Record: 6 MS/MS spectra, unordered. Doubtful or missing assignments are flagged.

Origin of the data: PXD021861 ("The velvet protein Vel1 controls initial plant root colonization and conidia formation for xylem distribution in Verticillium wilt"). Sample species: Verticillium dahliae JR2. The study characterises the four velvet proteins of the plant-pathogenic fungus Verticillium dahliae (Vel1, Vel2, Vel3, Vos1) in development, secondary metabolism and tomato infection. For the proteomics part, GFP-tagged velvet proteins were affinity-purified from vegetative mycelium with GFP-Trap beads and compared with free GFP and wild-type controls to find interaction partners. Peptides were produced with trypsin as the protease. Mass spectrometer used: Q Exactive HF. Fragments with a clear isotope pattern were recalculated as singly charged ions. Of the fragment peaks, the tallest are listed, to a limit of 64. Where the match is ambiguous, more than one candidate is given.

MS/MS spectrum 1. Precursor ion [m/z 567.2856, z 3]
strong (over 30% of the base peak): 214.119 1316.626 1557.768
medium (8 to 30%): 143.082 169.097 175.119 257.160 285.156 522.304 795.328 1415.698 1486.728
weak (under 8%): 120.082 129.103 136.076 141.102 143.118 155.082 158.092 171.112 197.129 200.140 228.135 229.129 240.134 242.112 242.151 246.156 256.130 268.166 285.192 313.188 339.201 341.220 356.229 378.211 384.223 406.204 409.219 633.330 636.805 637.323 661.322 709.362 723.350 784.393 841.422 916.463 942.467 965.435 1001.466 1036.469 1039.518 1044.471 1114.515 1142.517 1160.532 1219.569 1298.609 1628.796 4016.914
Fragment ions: none
Suggested sequence: unidentified

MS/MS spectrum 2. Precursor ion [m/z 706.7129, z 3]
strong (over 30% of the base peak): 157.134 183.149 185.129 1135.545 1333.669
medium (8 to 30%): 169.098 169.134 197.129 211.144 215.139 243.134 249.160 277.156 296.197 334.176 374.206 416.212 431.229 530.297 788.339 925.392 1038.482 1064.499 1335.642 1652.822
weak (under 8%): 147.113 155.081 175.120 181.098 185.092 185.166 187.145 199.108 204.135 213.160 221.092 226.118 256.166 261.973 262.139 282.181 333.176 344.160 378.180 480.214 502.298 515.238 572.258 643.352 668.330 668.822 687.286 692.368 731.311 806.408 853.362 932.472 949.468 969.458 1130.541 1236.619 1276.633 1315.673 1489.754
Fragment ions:
- y1, 147.113
- a2, 157.134
- b2, 185.129
- b3, 256.166
- int. IAP, 282.181
- int. VPV, 296.197
- int. IYG, 334.176
- int. PIY, 374.206
- y3, 378.180
- int. PIYG, 431.229
- int. PIYGV, 530.297
- y4, 572.258
- y5, 687.286
- y6, 788.339
- y7, 925.392
- y8, 1038.482
- y10, 1236.619
- y11-H2O, 1315.673
- y11, 1333.669
- y13, 1489.754
- y14, 1652.822
Suggested sequence: AIAPIYGVPVVLHTDH[+57.0215]C[+57.0215]AK (confidence 55%) / AIAPIYGVPVVLHTD[+57.0215]HC[+57.0215]AK (confidence 15%)
The fragments leave the site open.

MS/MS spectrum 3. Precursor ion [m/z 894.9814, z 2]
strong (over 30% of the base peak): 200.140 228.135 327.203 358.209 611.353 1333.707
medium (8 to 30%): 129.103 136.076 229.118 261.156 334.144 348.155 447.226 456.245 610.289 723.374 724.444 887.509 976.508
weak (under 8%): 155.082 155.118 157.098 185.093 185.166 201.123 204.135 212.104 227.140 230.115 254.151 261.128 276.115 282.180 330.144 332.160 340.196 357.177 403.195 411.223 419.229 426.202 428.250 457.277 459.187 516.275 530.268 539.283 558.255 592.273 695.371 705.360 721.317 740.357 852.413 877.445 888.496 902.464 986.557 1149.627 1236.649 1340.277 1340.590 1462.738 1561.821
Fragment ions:
- y1-H2O, 129.103
- immonium Y, 136.076
- int. PG, 155.082
- int. GV, 157.098
- int. PS, 185.093
- a2, 200.140
- int. VE-CO, 201.123
- y2, 204.135
- int. PGG, 212.104
- b2, 228.135
- int. VE, 229.118
- int. PGV, 254.151
- y3, 261.156
- b3, 327.203
- int. PSY-H2O, 330.144
- y4-H2O, 340.196
- int. PSY, 348.155
- y4, 358.209
- int. YVY, 426.202
- a4, 428.250
- int. PSYV, 447.226
- b4, 456.245
- y5, 457.277
- int. YVYL, 539.283
- int. PSYVY, 610.289
- y7, 611.353
- y14-NH3++, 723.374
- y8, 724.444
- y9, 887.509
- b8, 902.464
- y10, 986.557
- y11, 1149.627
- y12, 1236.649
- y13, 1333.707
- y14, 1462.738
- y15, 1561.821
Suggested sequence: [+57.0215]-GLVEPSYVYLPGVPGGK (confidence 75%)

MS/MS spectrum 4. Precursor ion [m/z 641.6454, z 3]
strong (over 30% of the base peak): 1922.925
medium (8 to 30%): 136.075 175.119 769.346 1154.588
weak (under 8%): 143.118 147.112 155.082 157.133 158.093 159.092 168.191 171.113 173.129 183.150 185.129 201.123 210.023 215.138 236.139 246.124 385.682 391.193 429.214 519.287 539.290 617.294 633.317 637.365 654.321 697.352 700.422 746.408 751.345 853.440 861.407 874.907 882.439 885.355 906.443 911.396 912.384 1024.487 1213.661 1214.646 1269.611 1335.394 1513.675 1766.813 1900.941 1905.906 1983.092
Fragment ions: none
Suggested sequence: unassigned

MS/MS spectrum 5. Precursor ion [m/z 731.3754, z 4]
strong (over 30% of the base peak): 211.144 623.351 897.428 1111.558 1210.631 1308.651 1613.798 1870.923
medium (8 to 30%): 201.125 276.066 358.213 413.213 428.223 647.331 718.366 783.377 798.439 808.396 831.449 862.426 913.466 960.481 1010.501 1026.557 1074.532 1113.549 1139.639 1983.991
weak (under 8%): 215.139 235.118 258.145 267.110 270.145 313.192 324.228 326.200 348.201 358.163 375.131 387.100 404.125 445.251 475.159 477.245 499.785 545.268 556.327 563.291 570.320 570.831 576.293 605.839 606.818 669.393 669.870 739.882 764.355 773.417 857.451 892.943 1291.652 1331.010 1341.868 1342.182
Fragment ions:
- int. VT, 201.125
- int. PL, 211.144
- int. TI, 215.139
- y2-H2O, 258.145
- int. HE, 267.110
- b4-NH3++, 270.145
- int. C[+57.0215]D, 276.066
- b2, 313.192
- b5-H2O++, 326.200
- int. PLH, 348.201
- int. C[+57.0215]DV, 375.131
- int. QC[+57.0215]D, 404.125
- y3, 413.213
- b3, 428.223
- int. AQC[+57.0215]D, 475.159
- int. PLHE, 477.245
- b4, 556.327
- b9++, 570.320
- b10++, 605.839
- y5, 623.351
- b5, 669.393
- b11++, 669.870
- y6, 783.377
- b6, 798.439
- y7, 897.428
- b7, 913.466
- y8, 1010.501
- b8, 1026.557
- y9, 1111.558
- b9, 1139.639
- y10, 1210.631
- b13, 1613.798
Suggested sequence: [+57.0215]-RVDKLEDLLAQC[+57.0215]DVVTINC[+57.0215]PLHEK (confidence 65%)

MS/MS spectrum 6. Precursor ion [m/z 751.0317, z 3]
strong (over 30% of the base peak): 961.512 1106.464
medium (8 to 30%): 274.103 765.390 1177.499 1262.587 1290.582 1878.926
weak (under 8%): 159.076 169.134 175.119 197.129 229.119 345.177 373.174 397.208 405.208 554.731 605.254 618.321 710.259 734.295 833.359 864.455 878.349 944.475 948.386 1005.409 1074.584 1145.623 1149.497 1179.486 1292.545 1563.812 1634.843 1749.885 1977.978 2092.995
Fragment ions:
- b2, 159.076
- int. PV-CO, 169.134
- y1, 175.119
- int. PV, 197.129
- int. VE, 229.119
- b3, 274.103
- a4, 345.177
- b4, 373.174
- int. PALD, 397.208
- y3, 405.208
- y5, 618.321
- b7, 710.259
- y6, 765.390
- y7, 864.455
- b9, 878.349
- y8-NH3, 944.475
- y8, 961.512
- y9, 1074.584
- b11, 1106.464
- y10, 1145.623
- a12, 1149.497
- b12, 1177.499
- a13, 1262.587
- b13, 1290.582
- y16, 1749.885
- y17, 1878.926
- y18, 1977.978
- y19, 2092.995
Suggested sequence: TGDVEDAPALDALPVFNVTER with a sodium ion in place of a proton (+21.982 Da) (unlocalised) (confidence 90%)